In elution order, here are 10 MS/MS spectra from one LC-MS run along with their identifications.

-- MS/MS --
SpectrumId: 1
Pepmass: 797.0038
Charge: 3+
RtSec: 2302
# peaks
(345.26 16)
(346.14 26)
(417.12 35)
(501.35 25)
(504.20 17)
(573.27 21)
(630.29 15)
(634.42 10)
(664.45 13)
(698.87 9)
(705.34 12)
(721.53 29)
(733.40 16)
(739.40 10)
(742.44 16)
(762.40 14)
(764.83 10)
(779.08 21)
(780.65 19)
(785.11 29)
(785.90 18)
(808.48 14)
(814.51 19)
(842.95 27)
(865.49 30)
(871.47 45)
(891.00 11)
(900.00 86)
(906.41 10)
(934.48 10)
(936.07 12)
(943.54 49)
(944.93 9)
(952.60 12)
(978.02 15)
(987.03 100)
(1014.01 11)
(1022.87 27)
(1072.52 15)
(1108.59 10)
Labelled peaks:
345.26,y3 +VAR
501.35,y5 +GV
664.45,y6 +Y
721.53,y7 +G
808.48,y8 +S
865.49,y9 +G
952.60,y10 +S
634.42,y15^2
698.87,y16^2 +E
742.44,y17^2 +S
814.51,y19^2 +GS
842.95,y20^2 +G
871.47,y21^2 +G
900.00,y22^2 +G
943.54,y23^2 +S
987.03,y24^2 +S
1108.59,y27^2 +DGA
346.14,b3 +[+42.0106]-MDG
417.12,b4 +A
504.20,b5 +S
705.34,b8 +SGG
762.40,b9 +G
906.41,b11 +GS
944.93,b23^2
1072.52,b26^2 +GVV
573.27,b6-H2O
630.29,b7-H2O
936.07,b23-H2O^2
934.48,y10-H2O or y23-H2O^2
1022.87,b25^2 or y25^2
Proposed sequence: [+42.0106]-MDGASSGGGGSSEGGGGSSGSGYGVVAR - 99%
Elemental formula: C92H145N31O42S
Monoisotopic mass: 2387.9884 Da
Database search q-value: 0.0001
From protein: Isoform 2 of Mesoderm induction early response protein 1 (MIER1, Q8N108-12)
Protein positions: 1-28
Order taken from the database: D2-G3, G10-S11, G14-S18, G24-V25, A27-R28

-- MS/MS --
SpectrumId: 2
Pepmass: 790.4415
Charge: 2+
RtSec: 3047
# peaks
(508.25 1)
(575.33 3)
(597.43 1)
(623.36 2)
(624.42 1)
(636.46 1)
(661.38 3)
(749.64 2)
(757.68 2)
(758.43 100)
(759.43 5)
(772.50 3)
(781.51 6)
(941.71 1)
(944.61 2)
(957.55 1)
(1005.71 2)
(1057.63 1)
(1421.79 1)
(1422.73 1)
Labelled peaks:
636.46,y3 +IM[+15.9949]K[+229.1629]
749.64,y4 +I
1005.71,y7 +NAA
575.33,b3 +[+229.1629]-ETD
944.61,b7
1057.63,b8 +I
661.38,a4
781.51,precursor-H2O^2
Proposed sequence: [+229.1629]-ETDNAAIIM[+15.9949]K[+229.1629] - 90%
Elemental formula: C62[13C]8H120N14[15N]2O22S
Monoisotopic mass: 1578.8693 Da
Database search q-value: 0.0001
From protein: Glia maturation factor gamma (GMFG, O60234)
Protein positions: 26-35
Order taken from the database: E1-D3, N4-A6, M9-K10

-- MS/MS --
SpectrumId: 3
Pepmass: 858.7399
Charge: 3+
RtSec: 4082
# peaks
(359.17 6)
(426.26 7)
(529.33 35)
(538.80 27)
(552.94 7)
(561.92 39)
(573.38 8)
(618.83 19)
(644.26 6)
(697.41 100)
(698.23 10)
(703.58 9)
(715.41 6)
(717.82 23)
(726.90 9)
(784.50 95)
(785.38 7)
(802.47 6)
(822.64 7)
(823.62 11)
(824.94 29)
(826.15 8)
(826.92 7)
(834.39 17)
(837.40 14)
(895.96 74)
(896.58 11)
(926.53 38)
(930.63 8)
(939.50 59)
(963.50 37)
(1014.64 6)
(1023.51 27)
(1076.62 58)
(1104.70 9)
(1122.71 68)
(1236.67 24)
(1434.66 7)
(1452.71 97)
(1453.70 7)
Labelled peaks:
529.33,y5
697.41,y7 +PA
784.50,y8 +S
926.53,y10 +AA
1122.71,y12 +PV
561.92,y12^2
703.58,b5
834.39,b6 +M
963.50,b7 +E
1076.62,b8 +I
538.80,b8^2
1236.67,b9 +C[+57.0215]
618.83,b9^2
1452.71,b11 +SE
726.90,b11^2
824.94,b13^2 +PV
895.96,b15^2 +AA
939.50,b16^2 +S
1023.51,b18^2 +PA
1104.70,y12-H2O
552.94,y12-H2O^2
1434.66,b11-H2O
717.82,b11-H2O^2
930.63,b16-H2O^2
1014.64,b18-H2O^2
698.23,y7 13C
785.38,y8 13C
1453.70,b11 13C
Proposed sequence: [+229.1629]-SEGEAMEIC[+57.0215]SEPVAASPAPAGER - 90%
Elemental formula: C103[13C]4H173N28[15N]O40S2
Monoisotopic mass: 2573.1941 Da
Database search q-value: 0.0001
From protein: Zinc finger protein 511 (ZNF511, Q8NB15)
Protein positions: 199-221
Order taken from the database: S1-A5, S10-E11, P12-V13, P17-A18, P19-R23

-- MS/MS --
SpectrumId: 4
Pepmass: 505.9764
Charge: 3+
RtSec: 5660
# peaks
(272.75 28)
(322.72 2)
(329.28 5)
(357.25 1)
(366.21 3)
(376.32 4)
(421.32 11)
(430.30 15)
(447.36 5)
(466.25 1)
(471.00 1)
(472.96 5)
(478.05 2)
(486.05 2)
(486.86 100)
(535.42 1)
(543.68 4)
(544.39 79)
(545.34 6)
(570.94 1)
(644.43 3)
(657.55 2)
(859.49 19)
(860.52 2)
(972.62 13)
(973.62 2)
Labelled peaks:
376.32,y1 +K[+229.1629]
447.36,y2 +A
544.39,y3 +P
272.75,y3^2
329.28,y4^2 +L
644.43,b4
322.72,b4^2
366.21,b5^2 +S
859.49,b6 +Q
972.62,b7 +L
486.86,b7^2
421.32,b6-H2O^2
430.30,b6^2 or y2-NH3
545.34,y3 13C
860.52,b6 13C
973.62,b7 13C
Proposed sequence: [+229.1629]-SDVLSQLPAK[+229.1629] - 98%
Elemental formula: C62[13C]8H120N14[15N]2O20
Monoisotopic mass: 1514.9074 Da
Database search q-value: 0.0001
From protein: SWI/SNF-related matrix-associated actin-dependent regulator of chromatin subfamily A-like protein 1 (SMARCAL1, Q9NZC9)
Protein positions: 648-657
Order taken from the database: S1-L4

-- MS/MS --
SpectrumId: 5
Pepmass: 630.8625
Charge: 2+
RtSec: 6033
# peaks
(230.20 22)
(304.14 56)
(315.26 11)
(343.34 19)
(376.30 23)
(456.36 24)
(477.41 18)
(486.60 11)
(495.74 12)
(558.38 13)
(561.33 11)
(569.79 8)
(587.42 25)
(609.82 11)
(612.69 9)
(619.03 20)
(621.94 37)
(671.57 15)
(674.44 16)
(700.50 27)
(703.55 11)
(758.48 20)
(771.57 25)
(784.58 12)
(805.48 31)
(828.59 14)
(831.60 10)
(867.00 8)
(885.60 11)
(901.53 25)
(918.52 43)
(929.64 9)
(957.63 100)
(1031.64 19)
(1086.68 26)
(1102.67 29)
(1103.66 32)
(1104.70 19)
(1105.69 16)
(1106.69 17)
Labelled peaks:
304.14,y2 +ER
561.33,y5 +AGE
674.44,y6 +I
805.48,y7 +M
918.52,y8 +L
343.34,b1 +[+229.1629]-L
456.36,b2 +L
587.42,b3 +M
700.50,b4 +I
771.57,b5 +A
828.59,b6 +G
957.63,b7 +E
1086.68,b8 +E
901.53,y8-NH3
315.26,a1
929.64,a7
621.94,precursor-H2O^2
Proposed sequence: [+229.1629]-LLMIAGEER - 99%
Elemental formula: C52[13C]4H98N13[15N]O16S
Monoisotopic mass: 1259.7110 Da
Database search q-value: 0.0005
From protein: Citron Rho-interacting kinase (CIT, O14578)
Protein positions: 1644-1652
Order taken from the database: none

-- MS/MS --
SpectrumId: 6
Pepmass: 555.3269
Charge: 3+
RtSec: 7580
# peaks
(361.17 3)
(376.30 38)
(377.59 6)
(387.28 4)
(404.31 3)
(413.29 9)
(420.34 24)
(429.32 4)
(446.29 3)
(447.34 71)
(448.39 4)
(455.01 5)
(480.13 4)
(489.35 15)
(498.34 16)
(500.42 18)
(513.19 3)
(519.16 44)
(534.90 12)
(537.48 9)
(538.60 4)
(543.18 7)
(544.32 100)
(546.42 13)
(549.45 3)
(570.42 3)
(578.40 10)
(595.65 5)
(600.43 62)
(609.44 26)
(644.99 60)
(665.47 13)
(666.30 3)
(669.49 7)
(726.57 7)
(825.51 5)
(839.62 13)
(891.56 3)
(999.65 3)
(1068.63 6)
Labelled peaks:
376.30,y1 +K[+229.1629]
447.34,y2 +A
578.40,y3 +M
665.47,y4 +S
825.51,y5 +C[+57.0215]
413.29,y5^2
498.34,y7^2 +GI
570.42,b3 +[+229.1629]-QIV
669.49,b4 +V
726.57,b5 +G
839.62,b6 +I
420.34,b6^2
999.65,b7 +C[+57.0215]
500.42,b7^2
609.44,b9^2 +SM
644.99,b10^2 +A
429.32,y2-H2O
404.31,y5-H2O^2
489.35,y7-H2O^2
1068.63,b8-H2O
534.90,b8-H2O^2
600.43,b9-H2O^2
448.39,y2 13C
666.30,y4 13C
Proposed sequence: [+229.1629]-QIVVGIC[+57.0215]SMAK[+229.1629] - 99%
Elemental formula: C67[13C]8H132N16[15N]2O19S2
Monoisotopic mass: 1662.9567 Da
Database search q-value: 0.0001
From protein: Inositol hexakisphosphate and diphosphoinositol-pentakisphosphate kinase 2 (PPIP5K2, O43314)
Protein positions: 43-53
Order taken from the database: Q1-V3

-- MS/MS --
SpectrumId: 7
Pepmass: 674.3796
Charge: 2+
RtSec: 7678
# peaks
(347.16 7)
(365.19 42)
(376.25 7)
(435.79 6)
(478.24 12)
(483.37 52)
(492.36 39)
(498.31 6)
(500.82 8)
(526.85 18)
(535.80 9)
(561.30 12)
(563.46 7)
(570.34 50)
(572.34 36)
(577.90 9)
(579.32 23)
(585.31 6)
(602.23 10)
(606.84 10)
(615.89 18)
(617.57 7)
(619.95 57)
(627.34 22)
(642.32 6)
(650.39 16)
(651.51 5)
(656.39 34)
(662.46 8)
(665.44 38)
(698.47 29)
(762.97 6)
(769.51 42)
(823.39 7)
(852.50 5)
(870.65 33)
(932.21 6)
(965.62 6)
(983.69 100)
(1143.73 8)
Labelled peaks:
365.19,y3 +C[+57.0215]SV
478.24,y4 +L
579.32,y5 +T
650.39,y6 +A
585.31,b3 +[+229.1629]-VQQ
698.47,b4 +I
769.51,b5 +A
870.65,b6 +T
983.69,b7 +L
1143.73,b8 +C[+57.0215]
347.16,y3-H2O
561.30,y5-H2O
852.50,b6-H2O
965.62,b7-H2O
665.44,precursor-H2O^2
651.51,y6 13C
Proposed sequence: [+229.1629]-VQQIATLC[+57.0215]SV - 99%
Elemental formula: C55[13C]4H103N14[15N]O18S
Monoisotopic mass: 1346.7431 Da
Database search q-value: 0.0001
From protein: PHD finger protein 20-like protein 1 (PHF20L1, A8MW92)
Protein positions: 1008-1017
Order taken from the database: V1-Q3, S9-V10

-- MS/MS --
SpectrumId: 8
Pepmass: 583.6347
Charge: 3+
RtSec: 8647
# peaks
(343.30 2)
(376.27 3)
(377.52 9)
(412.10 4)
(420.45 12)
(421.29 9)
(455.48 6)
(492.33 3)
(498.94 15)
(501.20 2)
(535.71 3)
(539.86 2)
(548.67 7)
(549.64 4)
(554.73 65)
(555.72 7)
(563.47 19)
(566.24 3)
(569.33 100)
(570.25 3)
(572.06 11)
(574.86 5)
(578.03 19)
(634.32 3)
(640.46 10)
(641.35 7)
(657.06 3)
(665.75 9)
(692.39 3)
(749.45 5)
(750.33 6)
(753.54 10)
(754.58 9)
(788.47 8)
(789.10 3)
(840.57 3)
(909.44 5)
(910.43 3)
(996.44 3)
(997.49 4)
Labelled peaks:
634.32,y5
749.45,y6 +D
909.44,y7 +C[+57.0215]
455.48,y7^2
996.44,y8 +S
498.94,y8^2
343.30,b1 +[+229.1629]-L
640.46,b4 +PSL
753.54,b5 +L
377.52,b5^2
840.57,b6 +S
665.75,b10^2
578.03,precursor-H2O^3
910.43,y7 13C
Proposed sequence: [+229.1629]-LPSLLSC[+57.0215]DDVNMR - 99%
Elemental formula: C70[13C]4H126N19[15N]O24S2
Monoisotopic mass: 1747.8800 Da
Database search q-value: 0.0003
From protein: Interferon-related developmental regulator 1 (IFRD1, O00458)
Protein positions: 271-283
Order taken from the database: P2-L4, D9-V10, N11-R13

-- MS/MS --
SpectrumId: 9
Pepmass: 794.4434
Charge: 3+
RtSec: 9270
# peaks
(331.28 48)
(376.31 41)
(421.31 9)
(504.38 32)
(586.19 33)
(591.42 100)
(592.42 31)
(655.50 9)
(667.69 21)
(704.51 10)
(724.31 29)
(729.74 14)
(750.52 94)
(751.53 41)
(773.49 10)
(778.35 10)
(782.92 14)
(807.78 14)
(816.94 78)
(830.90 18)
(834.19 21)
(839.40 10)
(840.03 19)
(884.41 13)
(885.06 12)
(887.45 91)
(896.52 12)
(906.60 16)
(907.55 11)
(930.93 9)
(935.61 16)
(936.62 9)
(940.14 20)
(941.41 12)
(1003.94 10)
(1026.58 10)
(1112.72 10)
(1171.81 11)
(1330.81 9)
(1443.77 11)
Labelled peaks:
376.31,y1 +K[+229.1629]
504.38,y2 +Q
591.42,y3 +S
704.51,y4 +I
906.60,y6 +DS
816.94,y13^2
331.28,b1 +[+229.1629]-T
750.52,b5
586.19,b9^2
839.40,b14^2
1003.94,b17^2 +ISQ
773.49,y5-H2O
729.74,b12-H2O^2
592.42,y3 13C
751.53,b5 13C
907.55,y6 13C
Proposed sequence: [+229.1629]-TPPPQPPLISSMDSISQK[+229.1629] - 90%
Elemental formula: C100[13C]8H179N23[15N]2O32S
Monoisotopic mass: 2380.3078 Da
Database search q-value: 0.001
From protein: Ankyrin repeat and SAM domain-containing protein 1A (ANKS1A, Q92625)
Protein positions: 318-335
Order taken from the database: P2-Q5, P6-I9, S10-M12, D13-S14

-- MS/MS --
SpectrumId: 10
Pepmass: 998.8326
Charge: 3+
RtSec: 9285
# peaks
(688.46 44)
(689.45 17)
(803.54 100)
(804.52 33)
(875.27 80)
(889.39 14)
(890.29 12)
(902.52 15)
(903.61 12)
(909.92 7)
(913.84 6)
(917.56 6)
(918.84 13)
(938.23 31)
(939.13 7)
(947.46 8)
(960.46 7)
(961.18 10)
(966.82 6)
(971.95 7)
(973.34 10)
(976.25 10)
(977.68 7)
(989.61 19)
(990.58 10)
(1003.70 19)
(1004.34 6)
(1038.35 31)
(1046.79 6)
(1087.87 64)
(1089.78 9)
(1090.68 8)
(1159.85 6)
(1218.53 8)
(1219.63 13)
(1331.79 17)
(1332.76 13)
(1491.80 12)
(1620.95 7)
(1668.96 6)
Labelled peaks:
688.46,y4
803.54,y5 +D
902.52,y6 +V
989.61,y7 +S
1159.85,y9 +GL
960.46,b7
1218.53,b9 +EE
1331.79,b10 +L
1491.80,b11 +C[+57.0215]
875.27,b13^2 +QE
918.84,b14^2 +S
1003.70,b16^2 +GL
938.23,b15-H2O^2
1038.35,b17-H2O^2
1087.87,b18-H2O^2
889.39,b6 or y14^2
689.45,y4 13C
804.52,y5 13C
990.58,y7 13C
1332.76,b10 13C
Proposed sequence: [+229.1629]-QGM[+15.9949]LDVAEELC[+57.0215]QESGLSVDPSQK[+229.1629] - 99%
Elemental formula: C119[13C]8H210N30[15N]2O46S2
Monoisotopic mass: 2993.4727 Da
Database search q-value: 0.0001
From protein: E3 ubiquitin-protein transferase RMND5A (RMND5A, Q9H871)
Protein positions: 129-151
Order taken from the database: Q1-A7, Q12-E13, G15-L16, P20-K23

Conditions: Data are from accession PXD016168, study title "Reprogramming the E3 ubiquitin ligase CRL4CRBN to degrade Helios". Species: Homo sapiens. Protease for the digest: trypsin. Instrument: Orbitrap Fusion Lumos, CID. Expect fragment mass errors of up to 0.5 m/z.